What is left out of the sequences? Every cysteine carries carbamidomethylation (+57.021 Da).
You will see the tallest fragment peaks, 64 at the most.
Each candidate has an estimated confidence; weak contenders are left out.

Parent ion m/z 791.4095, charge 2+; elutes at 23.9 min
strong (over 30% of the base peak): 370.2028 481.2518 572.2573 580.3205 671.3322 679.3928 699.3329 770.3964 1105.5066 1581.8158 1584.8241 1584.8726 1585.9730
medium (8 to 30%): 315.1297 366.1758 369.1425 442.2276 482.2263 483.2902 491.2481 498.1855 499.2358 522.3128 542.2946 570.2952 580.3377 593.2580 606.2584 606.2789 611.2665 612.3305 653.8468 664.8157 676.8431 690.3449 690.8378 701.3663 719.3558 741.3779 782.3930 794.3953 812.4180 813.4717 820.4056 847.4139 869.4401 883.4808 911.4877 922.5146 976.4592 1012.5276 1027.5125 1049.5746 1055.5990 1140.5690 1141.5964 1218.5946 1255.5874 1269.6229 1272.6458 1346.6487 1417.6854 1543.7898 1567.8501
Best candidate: ALQEGAEIVVCT(-h2o)PGR (prob. 0.85)
Modified residues: dehydration on T12 | Calculated mass: 1580.7981 Da | Error: +4.0 ppm | Intensity explained: 35% | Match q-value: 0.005 | Protein match: ATP-dependent RNA helicase DDX42 (Ddx42, Q810A7) | Location: 372-386 | Taxon: Mus musculus
Assigned peaks:
315.13 → int(QEG)
442.23 → b4
482.23 → b5-NH3
542.29 → y10++
570.30 → b6
572.26 → y5
671.33 → y6
690.34 → y13-H2O++
690.84 → y13-NH3++
699.33 → b7
770.40 → y7
782.39 → p-H2O++
794.40 → b8-H2O
812.42 → b8
883.48 → y8
911.49 → b9
1012.53 → y9
1140.57 → y11
1269.62 → y12
1581.82 → p

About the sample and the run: The sample material stems from Mus musculus. The sample: material: bone marrow myeloma cells; treatment: immunoprecipitation with anti-YBX1 antibody; extract: YBX1 immunoprecipitate, in-gel trypsin digest. Cleavage enzyme: trypsin. Spectra from Q Exactive HF, fragmentation method CID.